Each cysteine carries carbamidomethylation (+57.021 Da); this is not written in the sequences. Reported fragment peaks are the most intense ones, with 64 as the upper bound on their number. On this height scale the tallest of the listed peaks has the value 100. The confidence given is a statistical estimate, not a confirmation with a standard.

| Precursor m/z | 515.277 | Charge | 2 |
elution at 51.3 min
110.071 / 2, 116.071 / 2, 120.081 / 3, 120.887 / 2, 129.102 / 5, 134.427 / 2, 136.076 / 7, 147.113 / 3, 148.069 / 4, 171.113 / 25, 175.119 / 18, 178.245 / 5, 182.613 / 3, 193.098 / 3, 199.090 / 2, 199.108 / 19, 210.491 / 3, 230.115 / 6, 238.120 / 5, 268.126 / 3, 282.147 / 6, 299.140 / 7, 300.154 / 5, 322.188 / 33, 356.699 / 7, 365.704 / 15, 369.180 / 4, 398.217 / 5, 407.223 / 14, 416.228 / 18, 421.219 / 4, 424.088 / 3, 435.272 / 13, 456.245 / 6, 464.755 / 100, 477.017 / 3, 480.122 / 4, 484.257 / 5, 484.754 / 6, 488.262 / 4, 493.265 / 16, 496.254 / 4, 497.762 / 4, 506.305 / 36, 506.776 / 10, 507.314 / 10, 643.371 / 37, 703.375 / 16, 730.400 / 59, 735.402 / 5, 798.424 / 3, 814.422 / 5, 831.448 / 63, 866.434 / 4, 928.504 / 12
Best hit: TPTSHAIFR (confident, 99%)
Monoisotopic mass: 1028.5403 Da
Share of listed intensity explained: 75%
Bonds covered: 8 of 8
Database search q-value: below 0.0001
Protein: Aspartate--tRNA ligase, cytoplasmic (dars-1, Q03577)
Location: 219-227
Fragment ions:
mz,ion
110.071,imm. H
120.081,imm. F
171.113,a2
175.119,y1
199.108,b2
282.147,b3-H2O
300.154,b3
322.188,y2
356.699,y6-H2O 2+
365.704,y6 2+
369.180,b4-H2O
407.223,y7-H2O 2+
416.228,y7 2+
435.272,y3
456.245,y8-NH3 2+
464.755,y8 2+
506.305,y4
643.371,y5
730.400,y6
814.422,y7-NH3
831.448,y7
928.504,y8

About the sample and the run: Sample: Caenorhabditis elegans. Sample details: material: whole body; genotype: wild type; treatment: Pseudomonas lurida MYb11; time: 12 h post L4 (young adult); medium: peptone-free medium plates. Proteolysis: trypsin. Fragmentation: HCD; instrument: Orbitrap Fusion Lumos.